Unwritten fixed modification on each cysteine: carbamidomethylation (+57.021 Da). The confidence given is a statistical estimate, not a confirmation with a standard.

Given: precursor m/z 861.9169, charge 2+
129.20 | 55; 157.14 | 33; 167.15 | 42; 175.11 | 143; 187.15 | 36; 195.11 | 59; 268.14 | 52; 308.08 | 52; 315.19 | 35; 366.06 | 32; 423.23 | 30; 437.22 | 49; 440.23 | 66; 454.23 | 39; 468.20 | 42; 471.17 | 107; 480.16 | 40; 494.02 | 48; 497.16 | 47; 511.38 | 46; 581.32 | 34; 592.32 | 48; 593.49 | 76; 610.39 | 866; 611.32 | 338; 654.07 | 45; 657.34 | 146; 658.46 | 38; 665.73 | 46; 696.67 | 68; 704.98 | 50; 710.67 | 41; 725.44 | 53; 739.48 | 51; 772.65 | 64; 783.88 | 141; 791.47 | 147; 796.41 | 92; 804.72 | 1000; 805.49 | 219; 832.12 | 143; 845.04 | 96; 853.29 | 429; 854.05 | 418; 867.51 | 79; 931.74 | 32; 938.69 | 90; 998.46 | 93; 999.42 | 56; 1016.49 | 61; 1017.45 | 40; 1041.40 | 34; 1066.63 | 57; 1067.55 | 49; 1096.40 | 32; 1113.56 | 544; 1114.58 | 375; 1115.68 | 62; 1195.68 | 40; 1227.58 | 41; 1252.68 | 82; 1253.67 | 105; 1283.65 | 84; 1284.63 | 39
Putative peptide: DAQRGEQAAADIGHGAR, 99%
Modifications: none | Molecular formula: C68H111N27O26 | Theoretical neutral mass: 1721.8194 Da | Precursor mass error: -0.1 ppm | Explained intensity: 67% | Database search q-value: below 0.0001 | Protein match: Oxidoreductase, short chain dehydrogenase/reductase family protein (MSMEG_6753, A0R723) | Protein positions: 38-54 | Taxon: Mycolicibacterium smegmatis | Observed mass: 1721.819 Da | Residues whose order the peaks leave open: H14-A16
Assignments:
ion	m/z
y1-H2O	157.14
y1	175.11
b2	187.15
b3	315.19
y4-NH3	423.23
y4	440.23
b4-NH3	454.23
b4	471.17
y5	497.16
b5-NH3	511.38
y6-H2O	592.32
y6	610.39
y6 M+1	611.32
b6	657.34
b6 M+1	658.46
y14++	704.98
y7	725.44
y8	796.41
y16++	804.72
p-H2O++	853.29
y9	867.51
y10	938.69
b10	998.46
b10 M+1	999.42
y11	1066.63
b11	1113.56
b11 M+1	1114.58
y12	1195.68
y13	1252.68
b13	1283.65
b13 M+1	1284.63

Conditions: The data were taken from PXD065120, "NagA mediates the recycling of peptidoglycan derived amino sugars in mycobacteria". The sample was taken from Mycolicibacterium smegmatis. The digest was prepared with trypsin. Measured on Orbitrap Fusion. Fragments were measured at unit resolution, so match them within 0.5 m/z.